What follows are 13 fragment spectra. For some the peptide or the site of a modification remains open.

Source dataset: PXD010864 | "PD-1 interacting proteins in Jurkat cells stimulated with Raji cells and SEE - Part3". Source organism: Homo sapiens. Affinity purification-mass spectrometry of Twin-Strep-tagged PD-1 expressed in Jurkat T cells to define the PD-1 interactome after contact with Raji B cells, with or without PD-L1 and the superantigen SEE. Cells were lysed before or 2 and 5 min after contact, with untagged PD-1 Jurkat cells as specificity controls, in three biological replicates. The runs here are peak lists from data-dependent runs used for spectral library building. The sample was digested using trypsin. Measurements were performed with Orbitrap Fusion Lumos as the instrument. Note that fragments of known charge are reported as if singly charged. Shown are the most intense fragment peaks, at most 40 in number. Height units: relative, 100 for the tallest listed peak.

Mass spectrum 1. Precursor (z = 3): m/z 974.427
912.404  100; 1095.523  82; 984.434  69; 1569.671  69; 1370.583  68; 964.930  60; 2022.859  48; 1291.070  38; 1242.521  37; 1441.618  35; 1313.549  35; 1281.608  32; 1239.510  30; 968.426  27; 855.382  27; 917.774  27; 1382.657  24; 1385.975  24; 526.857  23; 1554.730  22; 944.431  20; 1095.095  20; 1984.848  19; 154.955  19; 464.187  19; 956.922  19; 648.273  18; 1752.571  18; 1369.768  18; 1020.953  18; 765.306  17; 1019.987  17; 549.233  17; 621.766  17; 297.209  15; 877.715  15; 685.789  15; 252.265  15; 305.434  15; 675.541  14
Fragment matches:
* 855.382 = y6
* 984.434 = y7
* 1242.521 = y9
* 621.766 = y9^2
* 1313.549 = y10
* 1370.583 = y11
* 685.789 = y11^2
* 1441.618 = y12
* 1569.671 = y14
* 1291.070 = y23^2
* 912.404 = y25^3
* 1239.510 = b12
* 648.273 = y10-H2O^2
* 2022.859 = y18-NH3
* 549.233 = b6-H2O
* 765.306 = b8-H2O
* 968.426 = precursor-H2O^3
Candidate peptides: {"EGPGPEDTVQDNLGAAGAEEEQEEH(+57.02)QK": "doubtful", "EGPGPEDTVQDNLGAAGAEEEQE(+57.02)EHQK": "doubtful", "EGPGPEDTVQDNLGAAGAEEEQEE(+57.02)HQK": "doubtful"}
Localization is not certain.
Neutral mass: 2920.259 Da

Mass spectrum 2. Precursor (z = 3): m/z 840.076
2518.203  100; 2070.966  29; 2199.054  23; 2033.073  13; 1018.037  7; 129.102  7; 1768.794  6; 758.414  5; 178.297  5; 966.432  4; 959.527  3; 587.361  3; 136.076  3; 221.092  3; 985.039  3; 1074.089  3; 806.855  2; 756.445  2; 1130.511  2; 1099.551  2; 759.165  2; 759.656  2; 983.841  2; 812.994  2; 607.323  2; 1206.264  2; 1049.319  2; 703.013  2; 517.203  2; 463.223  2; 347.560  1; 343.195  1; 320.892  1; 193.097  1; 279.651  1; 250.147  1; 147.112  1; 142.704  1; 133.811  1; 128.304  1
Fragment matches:
* 147.112 = y1
* 587.361 = y5
* 2070.966 = y19
* 2199.054 = y20
* 221.092 = b2
* 806.855 = b15^2
* 1768.794 = b17
* 966.432 = b18^2
* 129.102 = y1-H2O
* 193.097 = a2
* 2518.203 = precursor
* 136.076 = immonium Y
Candidate peptides: {"GYVKDVDDGLQAAEEVGYPVMIK and a sodium ion in place of a proton (+21.982 Da), position not fixed by the fragments": "tentative"}
Neutral mass: 2517.206 Da

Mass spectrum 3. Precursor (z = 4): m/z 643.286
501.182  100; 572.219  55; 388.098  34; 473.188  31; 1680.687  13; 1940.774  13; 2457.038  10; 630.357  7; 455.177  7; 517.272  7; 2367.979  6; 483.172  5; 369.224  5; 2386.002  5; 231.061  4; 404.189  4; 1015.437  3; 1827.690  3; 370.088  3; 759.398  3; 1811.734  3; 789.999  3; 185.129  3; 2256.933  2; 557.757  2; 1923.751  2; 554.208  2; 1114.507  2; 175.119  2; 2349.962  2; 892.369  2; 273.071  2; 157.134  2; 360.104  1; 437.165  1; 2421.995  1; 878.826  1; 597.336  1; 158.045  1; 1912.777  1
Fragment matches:
* 175.119 = y1
* 404.189 = y3
* 517.272 = y4
* 630.357 = y5
* 759.398 = y6
* 2386.002 = y19
* 2457.038 = y20
* 185.129 = b2
* 1680.687 = b14
* 1811.734 = b15
* 1940.774 = b16
* 2367.979 = y19-H2O
* 1923.751 = b16-NH3
* 157.134 = a2
* 1912.777 = a16
Candidate peptides: {"IAQLEEELEEEQSNMELLNDR + a calcium ion in place of two protons (+37.947 Da) (site open)": "tentative"}
Neutral mass: 2569.115 Da

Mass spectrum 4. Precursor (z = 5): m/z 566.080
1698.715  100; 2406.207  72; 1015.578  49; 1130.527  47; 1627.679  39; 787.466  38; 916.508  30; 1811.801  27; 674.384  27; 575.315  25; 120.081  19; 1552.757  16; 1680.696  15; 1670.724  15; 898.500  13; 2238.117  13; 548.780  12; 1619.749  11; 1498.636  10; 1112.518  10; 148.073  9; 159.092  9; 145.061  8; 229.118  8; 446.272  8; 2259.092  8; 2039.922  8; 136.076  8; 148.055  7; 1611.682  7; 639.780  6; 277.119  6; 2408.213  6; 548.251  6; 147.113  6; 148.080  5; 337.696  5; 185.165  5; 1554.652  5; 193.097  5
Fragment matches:
* 147.113 = y1
* 446.272 = y4
* 575.315 = y5
* 674.384 = y6
* 337.696 = y6^2
* 787.466 = y7
* 916.508 = y8
* 1015.578 = y9
* 1552.757 = y14
* 2238.117 = y20
* 2406.207 = y22
* 145.061 = b2
* 1627.679 = b15
* 1698.715 = b16
* 1811.801 = b17
* 2039.922 = b19
* 898.500 = y8-H2O
* 1680.696 = b16-H2O
* 1670.724 = a16
* 229.118 = int EV
* 277.119 = int FE
* 120.081 = immonium F
Candidate peptides: {"SGFEPASLKEEVGEEAIVELVENGKK, carrying a calcium ion in place of two protons (+37.947 Da) at an undetermined site": "fairly confident"}
Species: Homo sapiens
Neutral mass: 2825.364 Da

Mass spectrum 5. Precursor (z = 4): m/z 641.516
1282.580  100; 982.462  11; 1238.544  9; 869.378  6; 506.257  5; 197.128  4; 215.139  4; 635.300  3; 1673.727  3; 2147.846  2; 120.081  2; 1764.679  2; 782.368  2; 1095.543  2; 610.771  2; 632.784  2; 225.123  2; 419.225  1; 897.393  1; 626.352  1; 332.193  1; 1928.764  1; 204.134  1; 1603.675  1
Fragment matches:
* 204.134 = y2
* 332.193 = y4
* 419.225 = y5
* 506.257 = y6
* 635.300 = y7
* 782.368 = y8
* 897.393 = y9
* 1928.764 = b16
* 225.123 = b2-H2O
* 869.378 = b7-H2O
* 982.462 = b8-H2O
* 1095.543 = b9-H2O
* 215.139 = a2
* 120.081 = immonium F
Candidate peptides: {"EIETYHNLLEGGQEDFESSGAGK with an iron(III) ion in place of three protons (+52.911 Da) (unlocalised)": "tentative"}
Neutral mass: 2562.035 Da

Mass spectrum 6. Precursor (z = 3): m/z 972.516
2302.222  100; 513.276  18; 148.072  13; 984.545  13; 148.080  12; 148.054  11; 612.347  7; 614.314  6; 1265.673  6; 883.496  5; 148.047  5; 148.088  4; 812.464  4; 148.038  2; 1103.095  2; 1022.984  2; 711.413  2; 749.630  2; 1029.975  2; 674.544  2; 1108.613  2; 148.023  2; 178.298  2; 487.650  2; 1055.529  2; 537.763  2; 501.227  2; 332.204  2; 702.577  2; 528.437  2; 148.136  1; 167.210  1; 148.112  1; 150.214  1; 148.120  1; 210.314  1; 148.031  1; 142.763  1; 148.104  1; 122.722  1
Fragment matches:
* 513.276 = y5
* 612.347 = y6
* 711.413 = y7
* 812.464 = y8
* 883.496 = y9
* 984.545 = y10
* 1103.095 = y21^2
* 2302.222 = y22
* 1265.673 = y24^2
* 501.227 = b6
* 614.314 = b7
Candidate peptides: {"VGSAADIPINISETDLSLLTATVVPPSGR with a sodium ion in place of a proton (+21.982 Da) (unlocalised)": "tentative"}
Neutral mass: 2914.526 Da

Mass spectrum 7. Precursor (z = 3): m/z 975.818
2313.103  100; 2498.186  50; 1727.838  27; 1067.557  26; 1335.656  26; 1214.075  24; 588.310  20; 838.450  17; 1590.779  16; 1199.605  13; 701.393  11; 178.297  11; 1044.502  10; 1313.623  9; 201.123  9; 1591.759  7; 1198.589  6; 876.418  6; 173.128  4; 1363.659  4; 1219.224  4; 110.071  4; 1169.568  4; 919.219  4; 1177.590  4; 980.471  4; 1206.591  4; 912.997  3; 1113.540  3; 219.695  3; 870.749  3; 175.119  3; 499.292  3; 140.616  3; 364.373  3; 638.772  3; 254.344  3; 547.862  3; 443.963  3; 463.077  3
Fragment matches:
* 175.119 = y1
* 588.310 = y5
* 701.393 = y6
* 838.450 = y7
* 1067.557 = y9
* 1198.589 = y10
* 1335.656 = y11
* 2313.103 = y20
* 1214.075 = y21^2
* 2498.186 = y22
* 1313.623 = y23^2
* 201.123 = b2
* 499.292 = b5
* 1590.779 = b15
* 1727.838 = b16
* 980.471 = b18^2
* 1044.502 = b19^2
* 1169.568 = b21^2
* 173.128 = a2
* 110.071 = immonium H
Candidate peptides: {"SLVQANPEVAMDSIIHMTQHISPTQR + a sodium ion in place of a proton (+21.982 Da) (site open)": "fairly confident"}
Species: Homo sapiens
Neutral mass: 2924.432 Da

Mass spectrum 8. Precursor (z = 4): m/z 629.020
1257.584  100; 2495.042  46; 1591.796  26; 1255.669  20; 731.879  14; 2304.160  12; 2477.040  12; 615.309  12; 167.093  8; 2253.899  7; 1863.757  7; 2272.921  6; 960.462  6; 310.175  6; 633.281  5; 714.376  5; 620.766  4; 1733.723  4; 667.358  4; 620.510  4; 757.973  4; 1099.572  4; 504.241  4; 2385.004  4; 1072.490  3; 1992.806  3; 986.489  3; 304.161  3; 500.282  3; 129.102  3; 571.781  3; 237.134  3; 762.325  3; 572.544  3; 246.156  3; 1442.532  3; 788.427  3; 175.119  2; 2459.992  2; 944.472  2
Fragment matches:
* 175.119 = y1
* 246.156 = y2
* 504.241 = y4
* 633.281 = y5
* 762.325 = y6
* 1442.532 = y11
* 757.973 = y18^3
* 2385.004 = y19
* 2253.899 = y18-H2O
* 1733.723 = b14-H2O
* 1863.757 = b15-NH3
* 1992.806 = b16-NH3
Candidate peptides: {"QLEEEKNSLQEQQEEEEEAR + a calcium ion in place of two protons (+37.947 Da) (site open)": "tentative"}
Neutral mass: 2512.051 Da

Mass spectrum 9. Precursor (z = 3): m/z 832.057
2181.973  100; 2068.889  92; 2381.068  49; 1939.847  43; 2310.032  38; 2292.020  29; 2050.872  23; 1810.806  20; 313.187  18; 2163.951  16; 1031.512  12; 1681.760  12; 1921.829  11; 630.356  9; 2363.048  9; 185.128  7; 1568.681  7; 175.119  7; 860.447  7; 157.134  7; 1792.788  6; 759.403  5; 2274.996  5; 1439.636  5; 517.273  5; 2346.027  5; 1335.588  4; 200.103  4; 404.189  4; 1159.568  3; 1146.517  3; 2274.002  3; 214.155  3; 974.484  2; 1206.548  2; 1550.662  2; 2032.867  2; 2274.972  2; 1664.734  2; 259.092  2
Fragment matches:
* 175.119 = y1
* 404.189 = y3
* 517.273 = y4
* 630.356 = y5
* 759.403 = y6
* 860.447 = y7
* 974.484 = y8
* 1031.512 = y9
* 1159.568 = y10
* 1439.636 = y12
* 1568.681 = y13
* 1681.760 = y14
* 1810.806 = y15
* 1939.847 = y16
* 2068.889 = y17
* 2181.973 = y18
* 2310.032 = y19
* 2381.068 = y20
* 185.128 = b2
* 313.187 = b3
* 1206.548 = b10
* 1335.588 = b11
* 1550.662 = y13-H2O
* 1664.734 = y14-NH3
* 1792.788 = y15-H2O
* 1921.829 = y16-H2O
* 2050.872 = y17-H2O
* 2163.951 = y18-H2O
* 2292.020 = y19-H2O
* 1146.517 = y19-H2O^2
* 2363.048 = y20-H2O
* 157.134 = a2
* 200.103 = int AQ
* 259.092 = int EE
Candidate peptides: {"IAQLEEELEEEQGNTELINDR + a sodium ion in place of a proton (+21.982 Da) (site open)": "fairly confident"}
Species: Homo sapiens
Neutral mass: 2493.149 Da

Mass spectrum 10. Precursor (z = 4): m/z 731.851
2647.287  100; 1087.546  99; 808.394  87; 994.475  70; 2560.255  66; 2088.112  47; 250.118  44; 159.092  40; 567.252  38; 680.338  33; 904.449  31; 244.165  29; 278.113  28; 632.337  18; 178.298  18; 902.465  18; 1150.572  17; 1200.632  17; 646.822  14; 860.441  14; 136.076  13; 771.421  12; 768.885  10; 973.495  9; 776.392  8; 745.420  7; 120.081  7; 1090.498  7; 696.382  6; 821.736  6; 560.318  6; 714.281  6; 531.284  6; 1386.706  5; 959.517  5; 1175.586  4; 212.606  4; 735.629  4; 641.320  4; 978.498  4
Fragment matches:
* 531.284 = y5
* 632.337 = y6
* 745.420 = y7
* 860.441 = y8
* 959.517 = y9
* 1150.572 = y20^2
* 821.736 = y21^3
* 2560.255 = y22
* 2647.287 = y23
* 278.113 = b2
* 1090.498 = b18^2
* 250.118 = a2
* 136.076 = immonium Y
Candidate peptides: {"NYSPYYNTIDDLKDQIVDLTVGNNK and a sodium ion in place of a proton (+21.982 Da), position not fixed by the fragments": "tentative"}
Neutral mass: 2923.375 Da

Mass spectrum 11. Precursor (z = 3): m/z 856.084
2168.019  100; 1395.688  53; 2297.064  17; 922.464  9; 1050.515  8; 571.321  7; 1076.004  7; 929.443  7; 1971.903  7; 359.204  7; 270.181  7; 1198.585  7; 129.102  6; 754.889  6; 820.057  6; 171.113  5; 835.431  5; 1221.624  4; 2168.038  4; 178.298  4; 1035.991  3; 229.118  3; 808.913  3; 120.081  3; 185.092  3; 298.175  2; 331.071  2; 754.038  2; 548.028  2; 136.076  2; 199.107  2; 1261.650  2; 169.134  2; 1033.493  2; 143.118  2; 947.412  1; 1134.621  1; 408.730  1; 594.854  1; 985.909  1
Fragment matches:
* 359.204 = y3
* 1221.624 = y11
* 1971.903 = y18
* 1035.991 = y19^2
* 2168.019 = y20
* 2297.064 = y21
* 171.113 = b2
* 270.181 = b3
* 1076.004 = y20-NH3^2
* 143.118 = a2
* 185.092 = int PS
* 229.118 = int VE
* 136.076 = immonium Y
Candidate peptides: {"GLVEPVDVVDNADGTQTVNYVPSR + a sodium ion in place of a proton (+21.982 Da) (site open)": "tentative"}
Neutral mass: 2565.230 Da

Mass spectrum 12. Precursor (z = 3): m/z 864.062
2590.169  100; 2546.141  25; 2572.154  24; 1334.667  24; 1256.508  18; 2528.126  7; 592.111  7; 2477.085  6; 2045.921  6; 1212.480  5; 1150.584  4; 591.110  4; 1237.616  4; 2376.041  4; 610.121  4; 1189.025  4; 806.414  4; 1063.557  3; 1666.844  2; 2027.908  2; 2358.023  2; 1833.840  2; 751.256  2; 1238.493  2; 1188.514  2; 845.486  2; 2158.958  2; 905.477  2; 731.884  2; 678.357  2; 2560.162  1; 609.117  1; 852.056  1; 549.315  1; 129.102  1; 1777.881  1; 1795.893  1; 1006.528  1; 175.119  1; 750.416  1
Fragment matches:
* 175.119 = y1
* 549.315 = y4
* 678.357 = y5
* 806.414 = y6
* 905.477 = y7
* 1006.528 = y8
* 1063.557 = y9
* 1150.584 = y10
* 1237.616 = y11
* 1334.667 = y12
* 731.884 = y13^2
* 1666.844 = y15
* 1795.893 = y16
* 2045.921 = y18
* 2376.041 = y21
* 1188.514 = y21^2
* 2477.085 = y22
* 1256.508 = b11
* 1777.881 = y16-H2O
* 2027.908 = y18-H2O
* 2358.023 = y21-H2O
* 1238.493 = b11-H2O
* 2590.169 = precursor
* 1189.025 = y21^2+i
Candidate peptides: {"ITSENPDEGFKPSSGTVQELNFR with a calcium ion in place of two protons (+37.947 Da) (unlocalised)": "fairly confident"}
Neutral mass: 2589.164 Da

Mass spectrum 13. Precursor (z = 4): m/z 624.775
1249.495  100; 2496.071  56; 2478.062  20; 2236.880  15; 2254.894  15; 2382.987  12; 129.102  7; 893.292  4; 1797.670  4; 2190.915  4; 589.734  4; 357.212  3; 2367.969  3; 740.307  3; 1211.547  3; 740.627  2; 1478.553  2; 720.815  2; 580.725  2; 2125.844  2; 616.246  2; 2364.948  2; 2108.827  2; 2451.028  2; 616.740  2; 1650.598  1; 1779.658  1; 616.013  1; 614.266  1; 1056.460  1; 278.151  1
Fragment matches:
* 278.151 = y2
* 720.815 = y11^2
* 1650.598 = y13
* 1797.670 = y14
* 2125.844 = y17
* 2254.894 = y18
* 2382.987 = y19
* 1056.460 = b9
* 740.307 = b18^3
* 129.102 = y1-H2O
* 1779.658 = y14-H2O
* 2108.827 = y17-NH3
* 2236.880 = y18-H2O
* 2364.948 = y19-H2O
* 2496.071 = precursor
Candidate peptides: {"LKEQSIFGDHRDEEEETHMK plus a calcium ion in place of two protons (+37.947 Da), site not determined": "tentative"}
Neutral mass: 2495.071 Da